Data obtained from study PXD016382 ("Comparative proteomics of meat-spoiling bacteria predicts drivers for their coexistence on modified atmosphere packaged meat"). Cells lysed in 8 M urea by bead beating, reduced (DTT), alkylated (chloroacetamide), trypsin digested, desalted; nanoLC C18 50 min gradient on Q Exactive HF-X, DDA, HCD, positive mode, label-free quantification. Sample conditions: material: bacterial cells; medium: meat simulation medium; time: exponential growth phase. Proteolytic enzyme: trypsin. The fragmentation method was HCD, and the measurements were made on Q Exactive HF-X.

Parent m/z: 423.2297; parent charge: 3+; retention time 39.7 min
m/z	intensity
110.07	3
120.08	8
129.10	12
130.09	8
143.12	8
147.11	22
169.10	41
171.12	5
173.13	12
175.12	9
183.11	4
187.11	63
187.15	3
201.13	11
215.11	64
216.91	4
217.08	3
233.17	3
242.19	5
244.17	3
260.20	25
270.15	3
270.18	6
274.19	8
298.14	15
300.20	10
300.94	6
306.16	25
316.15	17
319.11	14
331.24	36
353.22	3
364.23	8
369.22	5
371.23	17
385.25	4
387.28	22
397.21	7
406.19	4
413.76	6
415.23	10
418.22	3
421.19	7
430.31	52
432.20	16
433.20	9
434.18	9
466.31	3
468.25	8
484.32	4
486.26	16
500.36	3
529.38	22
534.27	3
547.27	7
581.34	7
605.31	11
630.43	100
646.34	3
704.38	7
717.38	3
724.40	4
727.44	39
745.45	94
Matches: {"QANHIVALDMR": 0.90}
Elemental formula: C53H90N18O16S
Calculated monoisotopic mass: 1266.6503 Da
Share of listed intensity explained: 9%
Species: Leuconostoc gasicomitatum
Observed mass: 1266.667 Da
Assigned peaks: y2 at 306.16; y5 at 605.31; y1 at 175.12; b4-H2O at 433.20; b4-NH3 at 434.18; y3 at 421.19; y6 at 704.38; y4 at 534.27; b6-NH3 at 646.34; b7-NH3 at 717.38; Imm-H at 110.07